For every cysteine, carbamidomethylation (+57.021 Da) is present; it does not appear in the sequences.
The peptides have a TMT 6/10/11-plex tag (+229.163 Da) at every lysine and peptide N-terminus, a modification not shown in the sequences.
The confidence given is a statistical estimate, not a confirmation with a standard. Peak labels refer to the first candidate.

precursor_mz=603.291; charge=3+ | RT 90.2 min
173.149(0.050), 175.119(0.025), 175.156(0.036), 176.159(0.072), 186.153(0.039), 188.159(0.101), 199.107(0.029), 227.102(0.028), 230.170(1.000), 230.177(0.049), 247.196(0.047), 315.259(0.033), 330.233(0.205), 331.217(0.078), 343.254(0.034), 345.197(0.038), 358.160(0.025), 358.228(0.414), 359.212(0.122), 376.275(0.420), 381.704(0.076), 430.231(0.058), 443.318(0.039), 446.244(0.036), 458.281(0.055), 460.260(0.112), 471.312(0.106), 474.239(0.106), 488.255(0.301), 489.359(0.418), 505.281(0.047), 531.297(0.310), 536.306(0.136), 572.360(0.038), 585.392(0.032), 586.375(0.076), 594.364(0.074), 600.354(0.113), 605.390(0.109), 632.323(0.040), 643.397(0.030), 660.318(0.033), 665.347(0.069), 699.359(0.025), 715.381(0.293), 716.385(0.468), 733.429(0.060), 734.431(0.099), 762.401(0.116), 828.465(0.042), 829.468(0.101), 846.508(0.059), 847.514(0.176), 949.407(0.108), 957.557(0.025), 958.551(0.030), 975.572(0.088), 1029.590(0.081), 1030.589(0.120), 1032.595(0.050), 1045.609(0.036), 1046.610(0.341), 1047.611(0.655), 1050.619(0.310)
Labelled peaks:
ion	m/z
y1	376.28
y2	536.31
y3	665.35
y4	762.40
y4++	381.70
y5++	430.23
b1	345.20
b2	474.24
b3	660.32
b6	949.41
a2	446.24
a3	632.32
tag ion	230.17
Best match: DEWSSDPPECK
Assignment confidence: 90%
PTMs: only the fixed ones; Formula: C72[13C]8H120N16[15N]2O27S; Bonds covered: 8 of 10; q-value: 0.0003; Observed mass: 1806.851 Da

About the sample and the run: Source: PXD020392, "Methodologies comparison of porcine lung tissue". Organism: Sus scrofa domesticus. The sample: material: lung tissue; tmt mix: control and hydrogen sulfide inhalation lung samples; fraction: fraction 4. Proteins were proteolysed with trypsin. Spectra were acquired by HCD fragmentation; the instrument was Orbitrap Fusion Lumos.